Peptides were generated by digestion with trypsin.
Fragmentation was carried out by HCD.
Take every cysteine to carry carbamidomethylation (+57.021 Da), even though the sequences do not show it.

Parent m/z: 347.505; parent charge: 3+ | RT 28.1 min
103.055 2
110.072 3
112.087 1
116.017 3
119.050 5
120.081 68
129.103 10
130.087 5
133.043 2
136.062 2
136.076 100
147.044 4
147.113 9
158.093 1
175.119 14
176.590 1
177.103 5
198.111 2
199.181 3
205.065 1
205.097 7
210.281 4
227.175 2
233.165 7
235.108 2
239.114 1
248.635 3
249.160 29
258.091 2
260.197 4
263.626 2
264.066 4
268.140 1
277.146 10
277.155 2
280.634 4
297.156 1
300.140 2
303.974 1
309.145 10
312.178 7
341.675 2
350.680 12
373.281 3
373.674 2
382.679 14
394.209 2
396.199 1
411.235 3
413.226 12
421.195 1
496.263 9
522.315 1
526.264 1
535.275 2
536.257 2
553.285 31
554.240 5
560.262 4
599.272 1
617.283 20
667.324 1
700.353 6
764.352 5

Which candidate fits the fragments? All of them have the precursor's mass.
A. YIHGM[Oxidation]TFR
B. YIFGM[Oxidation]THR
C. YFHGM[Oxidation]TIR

B, peptide YIFGM[Oxidation]THR. Per candidate, the matched b and y ions number 4 for A, 10 for B and 2 for C.

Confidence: very strong, 99%
Interpreted peaks:
* 136.076 = imm Y
* 120.081 = imm F
* 553.285 = y5-CH4SO
* 249.160 = a2
* 617.283 = y5
* 175.119 = y1
* 382.679 = y6^2
* 413.226 = y3
* 350.680 = y6-CH4SO^2
* 277.146 = y5-CH4SO^2
* 309.145 = y5^2
* 496.263 = y4-CH4SO
* 205.097 = internal FG
* 312.178 = y2
* 700.353 = y6-CH4SO
* 177.103 = internal FG-CO
* 764.352 = y6
* 560.262 = y4
* 280.634 = y4^2
* 248.635 = y4-CH4SO^2
* 110.072 = imm H
* 198.111 = y3-H2O^2
* 300.140 = y5-H2O^2
* 373.674 = y6-H2O^2
* 277.155 = b2
* 112.087 = imm R-NH3
* 158.093 = y1-NH3
* 599.272 = y5-H2O
* 396.199 = y3-NH3
* 239.114 = internal TH
* 205.065 = internal GM[Oxidation]